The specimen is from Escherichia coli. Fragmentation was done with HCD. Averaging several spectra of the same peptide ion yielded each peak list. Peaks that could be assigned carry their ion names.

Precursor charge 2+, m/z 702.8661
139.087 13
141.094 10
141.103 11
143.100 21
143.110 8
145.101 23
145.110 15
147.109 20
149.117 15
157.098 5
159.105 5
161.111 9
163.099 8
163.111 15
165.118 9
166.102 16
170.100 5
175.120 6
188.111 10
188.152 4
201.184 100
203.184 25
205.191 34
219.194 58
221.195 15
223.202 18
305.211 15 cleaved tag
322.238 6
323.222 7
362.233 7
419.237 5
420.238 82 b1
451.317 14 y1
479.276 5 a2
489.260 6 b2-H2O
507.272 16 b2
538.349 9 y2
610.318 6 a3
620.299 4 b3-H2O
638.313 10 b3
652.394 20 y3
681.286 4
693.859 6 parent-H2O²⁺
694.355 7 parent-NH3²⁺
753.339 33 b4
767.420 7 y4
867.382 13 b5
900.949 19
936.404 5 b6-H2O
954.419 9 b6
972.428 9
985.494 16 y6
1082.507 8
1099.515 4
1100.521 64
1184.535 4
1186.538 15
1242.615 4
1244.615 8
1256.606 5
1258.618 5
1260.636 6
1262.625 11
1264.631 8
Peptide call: (itraq8)-DSMDNSK(itraq8)
Est. probability: 99%
Mods: an iTRAQ 8-plex tag on the N-terminus and an iTRAQ 8-plex tag on K7 | Molecular formula: C43[13C]14H97N15[15N]2O21S | Explained intensity: 30% | Cleavages seen: 6 of 6 | Protein match: Energy-dependent translational throttle protein EttA (ettA, P0A9W3) | Organism: Escherichia coli